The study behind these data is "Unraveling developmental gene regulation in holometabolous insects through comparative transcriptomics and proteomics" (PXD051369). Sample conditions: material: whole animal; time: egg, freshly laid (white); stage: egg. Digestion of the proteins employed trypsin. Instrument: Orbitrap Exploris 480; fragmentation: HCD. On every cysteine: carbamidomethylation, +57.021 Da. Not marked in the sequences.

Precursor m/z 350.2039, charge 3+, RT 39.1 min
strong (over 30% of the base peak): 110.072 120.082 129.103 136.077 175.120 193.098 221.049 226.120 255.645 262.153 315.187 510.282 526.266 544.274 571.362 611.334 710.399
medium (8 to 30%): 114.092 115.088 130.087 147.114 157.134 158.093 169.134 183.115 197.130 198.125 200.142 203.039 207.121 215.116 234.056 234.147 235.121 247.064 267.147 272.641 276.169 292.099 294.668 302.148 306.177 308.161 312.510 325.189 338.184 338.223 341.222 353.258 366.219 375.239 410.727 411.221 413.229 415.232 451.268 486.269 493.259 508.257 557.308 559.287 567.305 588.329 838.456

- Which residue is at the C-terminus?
  Arginine, R.

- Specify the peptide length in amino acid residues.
  The peptide has 9 residues.

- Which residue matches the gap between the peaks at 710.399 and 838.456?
  A gap of 128.057 fits glutamine (Q), residue mass 128.059.

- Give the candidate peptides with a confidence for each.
  LPQVTPHTR [near certain, 99%]

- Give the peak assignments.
  110.07 -> imm. H, 158.09 -> y1-NH3, 175.12 -> y1, 207.12 -> y3(2+), 255.65 -> y4(2+), 276.17 -> y2, 312.51 -> y8(3+), 325.19 -> int. PQV, 410.73 -> y7-H2O(2+), 411.22 -> y7-NH3(2+), 413.23 -> y3, 493.26 -> y4-NH3, 510.28 -> y4, 611.33 -> y5, 710.40 -> y6, 838.46 -> y7